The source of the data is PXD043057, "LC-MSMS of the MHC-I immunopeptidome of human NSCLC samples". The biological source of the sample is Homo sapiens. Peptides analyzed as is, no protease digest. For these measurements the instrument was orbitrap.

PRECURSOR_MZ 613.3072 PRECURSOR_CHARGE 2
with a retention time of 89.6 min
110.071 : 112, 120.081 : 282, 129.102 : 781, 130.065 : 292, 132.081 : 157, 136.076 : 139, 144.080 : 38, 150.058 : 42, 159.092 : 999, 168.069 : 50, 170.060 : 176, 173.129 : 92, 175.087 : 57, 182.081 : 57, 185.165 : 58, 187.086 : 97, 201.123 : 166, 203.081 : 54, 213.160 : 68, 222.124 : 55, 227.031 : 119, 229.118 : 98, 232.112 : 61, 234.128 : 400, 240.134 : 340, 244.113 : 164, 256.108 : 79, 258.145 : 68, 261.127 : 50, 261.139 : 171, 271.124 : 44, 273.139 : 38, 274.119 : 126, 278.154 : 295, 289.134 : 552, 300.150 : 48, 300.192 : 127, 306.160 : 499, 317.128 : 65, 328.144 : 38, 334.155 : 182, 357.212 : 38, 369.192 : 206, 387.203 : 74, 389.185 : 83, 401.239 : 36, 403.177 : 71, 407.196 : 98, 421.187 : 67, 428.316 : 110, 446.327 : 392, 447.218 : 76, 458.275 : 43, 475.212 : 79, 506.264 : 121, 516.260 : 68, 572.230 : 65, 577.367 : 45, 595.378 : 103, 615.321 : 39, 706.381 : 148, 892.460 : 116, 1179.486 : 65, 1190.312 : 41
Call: WFWSIVEKM
Conf.: 99%
Elemental formula: C61H84N12O13S
Share of listed intensity explained: 37%
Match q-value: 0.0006
Protein match: E3 ubiquitin-protein ligase UBR5 (UBR5, O95071)
Location: 2713-2721
Organism: Homo sapiens
Observed mass: 1224.600 Da
Order not shown by the fragments: W1-F2, S4-I5
Marked peaks: 120.081 F immonium, 150.058 y1, 159.092 W immonium, 261.127 y2-NH3, 278.154 y2, 300.192 int(SIV), 306.160 a2, 334.155 b2, 357.212 int(VEK), 369.192 int(WSI-H2O), 387.203 int(WSI), 389.185 y3-H2O, 403.177 int(FWS-H2O), 407.196 y3, 421.187 int(FWS), 506.264 y4, 706.381 y6, 892.460 y7